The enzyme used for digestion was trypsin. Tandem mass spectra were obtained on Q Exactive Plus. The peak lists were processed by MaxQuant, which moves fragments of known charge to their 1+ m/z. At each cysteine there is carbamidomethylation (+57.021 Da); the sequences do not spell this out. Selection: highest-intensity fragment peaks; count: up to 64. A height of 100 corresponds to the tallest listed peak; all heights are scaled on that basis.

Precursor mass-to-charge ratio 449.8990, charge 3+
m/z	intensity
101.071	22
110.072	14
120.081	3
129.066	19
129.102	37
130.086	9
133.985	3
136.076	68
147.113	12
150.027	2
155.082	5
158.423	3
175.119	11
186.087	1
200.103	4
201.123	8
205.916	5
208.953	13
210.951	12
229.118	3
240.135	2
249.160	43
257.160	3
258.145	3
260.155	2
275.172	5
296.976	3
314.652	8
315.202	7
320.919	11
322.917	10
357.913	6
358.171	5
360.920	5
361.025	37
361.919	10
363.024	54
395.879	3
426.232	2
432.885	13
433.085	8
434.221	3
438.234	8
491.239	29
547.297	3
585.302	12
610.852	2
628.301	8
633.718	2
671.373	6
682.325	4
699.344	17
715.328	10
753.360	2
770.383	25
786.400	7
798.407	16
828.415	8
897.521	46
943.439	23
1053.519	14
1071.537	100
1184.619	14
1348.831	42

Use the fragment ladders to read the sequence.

The uncharged mass of the precursor at m/z 449.8990 (3+) is 1346.675 Da.

y series from the C-terminal end, starting value H2O + H+ (19.018):
y1 175.119: +156.101 = R
y3 434.221: +259.102 = possibly C(+57.02) + V, or M + Q (order not shown)
y4 491.239: +57.018 = G
y5 628.301: +137.062 = H
y6 715.328: +87.027 = S
y7 828.415: +113.087 = L/I
y8 943.439: +115.024 = D
y9 1071.537: +128.098 = K
y10 1184.619: +113.082 = L/I
Between the last y ion and the whole peptide (MH+): 163.06 = Y

Partial sequence: YLKDLSHG<259.102>R. I and L are not distinguished.

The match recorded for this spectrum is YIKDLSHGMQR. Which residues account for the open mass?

Gap 259.102 -> MQ (259.099)
Total: 1346.677 Da calculated, 1346.675 Da from the precursor.

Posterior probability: 99%
Annotated peaks: 101.071 -> imm Q; 110.072 -> imm H; 136.076 -> imm Y; 175.119 -> y1+; 201.123 -> int(LS); 229.118 -> int(DL); 249.160 -> a2+; 314.652 -> y5++; 358.171 -> y6++; 434.221 -> y3+; 491.239 -> y4+; 628.301 -> y5+; 715.328 -> y6+; 828.415 -> y7+; 943.439 -> y8+; 1053.519 -> y9-H2O+; 1071.537 -> y9+; 1184.619 -> y10+